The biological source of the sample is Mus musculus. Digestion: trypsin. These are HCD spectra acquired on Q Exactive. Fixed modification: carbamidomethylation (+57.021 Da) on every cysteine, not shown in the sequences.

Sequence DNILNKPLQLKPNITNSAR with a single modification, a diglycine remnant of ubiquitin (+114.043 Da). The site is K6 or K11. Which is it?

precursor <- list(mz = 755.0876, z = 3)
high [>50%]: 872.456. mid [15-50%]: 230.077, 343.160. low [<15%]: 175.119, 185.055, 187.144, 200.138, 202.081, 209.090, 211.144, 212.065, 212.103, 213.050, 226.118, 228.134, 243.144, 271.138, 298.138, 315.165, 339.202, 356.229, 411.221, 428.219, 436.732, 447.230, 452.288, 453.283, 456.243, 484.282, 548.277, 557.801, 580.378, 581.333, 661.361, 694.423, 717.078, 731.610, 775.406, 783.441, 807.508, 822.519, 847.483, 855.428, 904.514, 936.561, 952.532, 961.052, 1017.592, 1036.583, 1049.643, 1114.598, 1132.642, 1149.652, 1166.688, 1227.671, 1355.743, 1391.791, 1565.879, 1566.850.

There is a fit between y13++ at 783.441, y9 at 1114.598 and y10 at 1227.671 and K11, and none between y13++ at 783.441, y9 at 1114.598 and y10 at 1227.671 and K6. site: K11 | peptide: DNILNKPLQLK[+114.0429]PNITNSAR.

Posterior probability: 99%
Assigned peaks: 175.119 -> y1; 200.138 -> internal NI-CO; 202.081 -> a2; 211.144 -> internal PL; 212.065 -> b2-H2O; 212.103 -> internal PN; 213.050 -> b2-NH3; 228.134 -> internal NI; 230.077 -> b2; 243.144 -> internal NK; 315.165 -> a3; 339.202 -> internal PLQ; 343.160 -> b3; 356.229 -> internal LK[+114.0429]; 428.219 -> y8-NH3++; 436.732 -> y8++; 447.230 -> y4; 452.288 -> internal PLQL; 453.283 -> internal LK[+114.0429]P; 456.243 -> b4; 548.277 -> y5; 557.801 -> y9++; 661.361 -> y6; 694.423 -> internal PLQLK[+114.0429]; 775.406 -> y7; 783.441 -> y13++; 847.483 -> y14++; 855.428 -> y8-NH3; 872.456 -> y8; 904.514 -> y15++; 952.532 -> y16-NH3++; 961.052 -> y16++; 1017.592 -> y17++; 1036.583 -> b9; 1114.598 -> y9; 1132.642 -> b10-NH3; 1149.652 -> b10; 1227.671 -> y10; 1355.743 -> y11; 1391.791 -> b11; 1565.879 -> y13